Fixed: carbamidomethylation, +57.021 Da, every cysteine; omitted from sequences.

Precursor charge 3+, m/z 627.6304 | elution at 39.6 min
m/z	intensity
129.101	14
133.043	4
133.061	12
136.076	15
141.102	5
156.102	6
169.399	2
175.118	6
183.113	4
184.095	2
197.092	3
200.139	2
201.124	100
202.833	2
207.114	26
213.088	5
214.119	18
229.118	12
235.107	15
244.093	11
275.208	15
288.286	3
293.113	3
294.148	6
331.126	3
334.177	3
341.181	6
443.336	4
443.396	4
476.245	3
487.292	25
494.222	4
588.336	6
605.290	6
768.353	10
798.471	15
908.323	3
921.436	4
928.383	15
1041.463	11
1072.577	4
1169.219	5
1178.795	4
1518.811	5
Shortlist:
  DIDQSCSYNPLTPDKK, probable, 90%
Elemental formula: C79H125N21O30S; Theoretical neutral mass: 1879.8622 Da; Mass error: +3.8 ppm; Matched intensity: 54%; Precursor neutral mass: 1879.869 Da; Order taken from the database: D1-I2, D3-N9, P10-L11, P13-D14
Matched peaks: [(201.124, "a2"), (487.292, "y4"), (798.471, "y7"), (136.076, "imm. Y"), (275.208, "y2"), (129.101, "y1-H2O"), (229.118, "b2"), (244.093, "internal-DQ"), (588.336, "y5"), (341.181, "internal-PDK"), (213.088, "internal-PD"), (133.043, "imm. C(cam)"), (331.126, "internal-DQS")]
Probable second peptide in the scan: VNLCYEVSDR, charge 2, m/z 627.79; its peaks: y1 175.118, b2 214.119, y4 476.245, y5 605.290, y6 768.353, y7 928.383, y8 1041.463

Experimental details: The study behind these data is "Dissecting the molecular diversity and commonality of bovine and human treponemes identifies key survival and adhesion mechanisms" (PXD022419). Sample conditions: material: cell pellet. Proteins were digested with trypsin. Data acquired on Q Exactive.